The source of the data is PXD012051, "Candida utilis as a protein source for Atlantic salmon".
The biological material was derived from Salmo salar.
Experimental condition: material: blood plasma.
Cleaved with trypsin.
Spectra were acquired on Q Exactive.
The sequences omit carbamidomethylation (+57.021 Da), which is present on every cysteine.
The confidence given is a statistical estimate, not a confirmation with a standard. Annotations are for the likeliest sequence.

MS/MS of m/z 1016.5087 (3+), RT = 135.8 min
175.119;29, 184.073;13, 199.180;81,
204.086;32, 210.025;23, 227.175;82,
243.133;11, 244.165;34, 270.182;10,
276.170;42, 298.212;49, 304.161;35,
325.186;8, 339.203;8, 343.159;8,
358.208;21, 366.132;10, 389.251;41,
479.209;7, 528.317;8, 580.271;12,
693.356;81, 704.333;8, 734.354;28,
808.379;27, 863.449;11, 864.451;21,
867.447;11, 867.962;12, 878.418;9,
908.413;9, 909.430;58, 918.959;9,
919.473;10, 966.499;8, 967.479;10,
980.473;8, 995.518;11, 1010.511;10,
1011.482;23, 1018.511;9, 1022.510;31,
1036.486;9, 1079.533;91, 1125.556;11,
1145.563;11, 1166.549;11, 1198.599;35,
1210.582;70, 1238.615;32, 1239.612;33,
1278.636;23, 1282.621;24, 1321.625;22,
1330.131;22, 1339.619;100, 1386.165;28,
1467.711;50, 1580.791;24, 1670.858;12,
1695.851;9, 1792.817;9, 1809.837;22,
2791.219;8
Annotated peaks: 175.119 y1; 304.161 y2; 580.271 y4; 693.356 y5; 808.379 y6; 909.430 y7; 1022.510 y8; 1079.533 y9; 1210.582 y10; 1339.619 y11; 1467.711 y12; 734.354 y12^2+; 1580.791 y13; 1809.837 y15; 1018.511 y17^2+; 1386.165 y23^2+; 276.170 b2; 389.251 b3; 1011.482 b8; 918.959 b15^2+; 1321.625 y11-18; 1792.817 y15-17; 1010.511 precursor-17^3+; 199.180 internal-LI-28; 227.175 internal-LI; 243.133 internal-LE; 343.159 internal-IDN; 479.209 internal-SYDL
Top hit: FKLEQSYDLIDNLKEMGLTDLFEER isolated at M+1 (0.90)
Formula: C136H212N32O45S
From protein: Heparin cofactor 2 (LOC106603687, A0A1S3RLE8)
Position in protein: 411-435
Neutral mass: 3046.504 Da (M+1 peak)
Order not fixed by the main ion series: F1-K2, E4-D8, D11-N12, F22-E23